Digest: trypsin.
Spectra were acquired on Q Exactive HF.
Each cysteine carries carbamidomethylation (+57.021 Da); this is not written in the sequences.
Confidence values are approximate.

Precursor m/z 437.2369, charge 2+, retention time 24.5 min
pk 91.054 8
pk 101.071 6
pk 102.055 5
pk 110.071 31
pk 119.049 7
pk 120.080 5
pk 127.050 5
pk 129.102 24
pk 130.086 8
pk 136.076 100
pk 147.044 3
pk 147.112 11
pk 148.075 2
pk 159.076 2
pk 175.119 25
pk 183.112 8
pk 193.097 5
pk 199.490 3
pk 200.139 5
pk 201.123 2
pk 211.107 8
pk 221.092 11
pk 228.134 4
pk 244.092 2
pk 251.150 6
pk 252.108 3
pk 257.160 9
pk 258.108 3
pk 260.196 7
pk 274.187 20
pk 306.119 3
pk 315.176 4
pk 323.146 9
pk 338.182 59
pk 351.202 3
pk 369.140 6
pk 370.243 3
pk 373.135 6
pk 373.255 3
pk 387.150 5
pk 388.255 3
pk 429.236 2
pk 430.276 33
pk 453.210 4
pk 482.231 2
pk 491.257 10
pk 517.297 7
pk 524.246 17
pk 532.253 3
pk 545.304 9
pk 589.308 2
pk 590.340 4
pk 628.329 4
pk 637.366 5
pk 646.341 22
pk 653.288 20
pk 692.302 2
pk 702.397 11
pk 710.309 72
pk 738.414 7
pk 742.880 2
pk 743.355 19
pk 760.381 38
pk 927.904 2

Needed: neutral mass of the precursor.
That works out to 872.459 Da: (m/z − 1.00728) × 2.

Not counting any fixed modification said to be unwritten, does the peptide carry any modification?
No modifications to list.

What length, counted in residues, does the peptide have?
7 residues in total.

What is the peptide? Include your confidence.
LNEEQLK
Confidence in the match: high
Other candidates: none close

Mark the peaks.
y1 (147.11), y2 (260.20), y3 (388.26), y4 (517.30), y5 (646.34), y6 (760.38), b2 (228.13), y1-H2O (129.10), y1-NH3 (130.09), y3-H2O (370.24), y5-H2O (628.33), y6-NH3 (743.36), b2-NH3 (211.11), a2 (200.14), immonium Q (101.07), immonium E (102.06)
Another precursor seems to contribute: YGEADYR, charge 2, m/z 437.19; its peaks: y1 (175.12), b2 (221.09), y2 (338.18), y3 (453.21), y4 (524.25), y5 (653.29), y6 (710.31)